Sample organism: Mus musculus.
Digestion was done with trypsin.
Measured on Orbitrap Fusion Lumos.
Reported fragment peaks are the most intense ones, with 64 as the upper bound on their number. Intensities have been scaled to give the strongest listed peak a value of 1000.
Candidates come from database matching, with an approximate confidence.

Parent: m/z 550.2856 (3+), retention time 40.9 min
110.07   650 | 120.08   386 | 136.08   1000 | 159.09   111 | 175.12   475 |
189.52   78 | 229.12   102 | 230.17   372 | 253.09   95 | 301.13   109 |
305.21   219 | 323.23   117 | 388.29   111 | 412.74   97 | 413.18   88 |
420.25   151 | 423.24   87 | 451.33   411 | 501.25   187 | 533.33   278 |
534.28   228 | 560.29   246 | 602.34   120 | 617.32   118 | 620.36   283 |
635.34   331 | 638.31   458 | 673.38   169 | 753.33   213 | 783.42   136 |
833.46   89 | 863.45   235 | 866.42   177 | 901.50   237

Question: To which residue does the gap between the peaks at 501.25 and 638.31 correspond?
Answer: The separation is 137.06, consistent with histidine (H) at residue mass 137.06.

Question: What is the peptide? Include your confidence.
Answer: (tmtpro)-LDSYLDHYYR (prob. 99%)

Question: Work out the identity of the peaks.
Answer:
ion	m/z
imm. Y	136.08
imm. H	110.07
y1	175.12
y4	638.31
b3	620.36
b2	533.33
tag ion	305.21
y5	753.33
y3	501.25
y6	866.42
b4	783.42
b3-18	602.34
internal-HY	301.13
internal-LD	229.12
internal-DH	253.09

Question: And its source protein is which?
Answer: Anaphase-promoting complex subunit 1 (Anapc1, P53995), residues 799 to 808.

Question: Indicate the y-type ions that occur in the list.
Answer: y1, y3, y4, y5 and y6.